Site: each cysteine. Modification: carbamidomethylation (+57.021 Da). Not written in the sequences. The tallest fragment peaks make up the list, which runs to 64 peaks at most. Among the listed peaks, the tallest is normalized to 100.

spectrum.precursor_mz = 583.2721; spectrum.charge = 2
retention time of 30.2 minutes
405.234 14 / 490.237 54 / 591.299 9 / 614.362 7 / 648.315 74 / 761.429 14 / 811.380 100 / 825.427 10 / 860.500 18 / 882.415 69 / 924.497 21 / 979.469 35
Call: DAPAYGADVMR (very high)
Modified residues: none
Elemental formula: C49H76N14O17S
Precursor error: +5.4 ppm
Bonds covered: 6 of 10
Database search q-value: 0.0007
Peak assignments:
y3: 405.234
y9^2: 490.237
y5: 591.299
y6: 648.315
y7: 811.380
y8: 882.415
y9: 979.469

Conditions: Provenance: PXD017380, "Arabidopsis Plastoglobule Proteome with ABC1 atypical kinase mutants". Biological source: Arabidopsis thaliana. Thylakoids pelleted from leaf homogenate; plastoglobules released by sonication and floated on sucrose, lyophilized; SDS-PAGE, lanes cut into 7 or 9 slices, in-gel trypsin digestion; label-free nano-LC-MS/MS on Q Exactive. Digestion of the proteins employed trypsin. What were the spectra measured on? Q Exactive.